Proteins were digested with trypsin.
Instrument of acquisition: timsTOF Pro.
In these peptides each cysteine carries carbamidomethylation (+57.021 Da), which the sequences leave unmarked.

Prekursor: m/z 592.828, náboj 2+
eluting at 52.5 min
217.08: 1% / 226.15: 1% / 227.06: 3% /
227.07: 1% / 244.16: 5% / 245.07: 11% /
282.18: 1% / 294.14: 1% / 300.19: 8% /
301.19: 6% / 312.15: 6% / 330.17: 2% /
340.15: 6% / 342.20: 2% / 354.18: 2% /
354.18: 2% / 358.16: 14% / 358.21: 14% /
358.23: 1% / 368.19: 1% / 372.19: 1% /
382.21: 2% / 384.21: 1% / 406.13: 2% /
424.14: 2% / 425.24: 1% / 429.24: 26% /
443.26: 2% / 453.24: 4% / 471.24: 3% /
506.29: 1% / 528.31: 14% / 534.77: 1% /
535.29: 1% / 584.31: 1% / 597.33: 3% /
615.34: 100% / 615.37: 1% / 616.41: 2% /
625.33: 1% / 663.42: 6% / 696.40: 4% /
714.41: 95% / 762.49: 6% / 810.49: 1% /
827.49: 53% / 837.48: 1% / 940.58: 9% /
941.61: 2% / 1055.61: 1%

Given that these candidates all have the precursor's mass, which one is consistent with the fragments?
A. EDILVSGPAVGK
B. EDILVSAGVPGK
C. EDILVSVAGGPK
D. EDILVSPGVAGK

Option C: EDILVSVAGGPK. Matching b and y ions: 9 for A, 10 for B, 13 for C and 9 for D.

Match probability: 99%
Peaks accounted for:
244.16: y_2
301.19: y_3
358.21: y_4
429.24: y_5
528.31: y_6
615.34: y_7
714.41: y_8
827.49: y_9
940.58: y_10
1055.61: y_11
245.07: b_2
358.16: b_3
471.24: b_4
597.33: y_7-H2O
696.40: y_8-H2O
227.06: b_2-H2O
340.15: b_3-H2O
453.24: b_4-H2O
217.08: a_2
584.31: parent-NH3^2
282.18: int. LVS-H2O
300.19: int. LVS
342.20: int. DIL